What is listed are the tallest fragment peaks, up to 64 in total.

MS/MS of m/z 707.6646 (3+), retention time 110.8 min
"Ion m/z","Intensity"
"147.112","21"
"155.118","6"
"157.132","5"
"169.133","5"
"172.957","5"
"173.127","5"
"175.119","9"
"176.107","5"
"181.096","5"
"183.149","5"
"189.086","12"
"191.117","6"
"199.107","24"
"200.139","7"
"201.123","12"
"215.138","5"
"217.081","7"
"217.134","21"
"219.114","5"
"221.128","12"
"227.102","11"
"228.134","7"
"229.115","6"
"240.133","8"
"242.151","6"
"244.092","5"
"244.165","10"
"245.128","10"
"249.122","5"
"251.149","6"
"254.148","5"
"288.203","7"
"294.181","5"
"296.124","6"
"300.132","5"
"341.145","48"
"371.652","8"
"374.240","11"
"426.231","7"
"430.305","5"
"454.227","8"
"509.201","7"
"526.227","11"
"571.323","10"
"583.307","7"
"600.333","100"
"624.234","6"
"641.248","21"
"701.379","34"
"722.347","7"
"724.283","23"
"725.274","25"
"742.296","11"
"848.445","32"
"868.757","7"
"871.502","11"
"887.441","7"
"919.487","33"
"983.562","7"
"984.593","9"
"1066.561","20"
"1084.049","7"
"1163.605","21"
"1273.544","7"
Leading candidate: DTPENNADTPFAFTPENIK
Estimated confidence: 0.99
PTMs: none | Mass error: +1.0 ppm | Bond coverage: 10 of 18 | Protein: NDUFV2 (MEDL_39194, A0A8S3T3R2) | Taxon: Mytilus edulis
Peaks accounted for: {"y1": 147.112, "y3": 374.240, "y5": 600.333, "y6": 701.379, "y7": 848.445, "y8": 919.487, "y9": 1066.561, "y10": 1163.605, "b2": 217.081, "b7": 742.296, "y5-NH3": 583.307, "b3-H2O": 296.124, "b7-H2O": 724.283, "b7-NH3": 725.274, "a2": 189.086, "internal TP-H2O": 181.096, "internal FA-CO": 191.117, "internal TP": 199.107, "internal NI-CO": 200.139, "internal PF-CO": 217.134, "internal FA": 219.114, "internal FT-CO": 221.128, "internal PE": 227.102, "internal NI": 228.134, "internal EN": 244.092, "internal PF": 245.128, "internal FT": 249.122, "internal PEN": 341.145, "internal PENI": 454.227, "internal PENNA": 526.227, "internal PENNAD": 641.248}

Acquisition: Species: Mytilus edulis. Experimental condition: material: digestive gland mitochondria; extract: phosphoprotein enrichment; treatment: hypoxia-reoxygenation (10 min anoxia, 15 min reoxygenation). Proteins were digested with trypsin. The spectra were recorded on Q Exactive.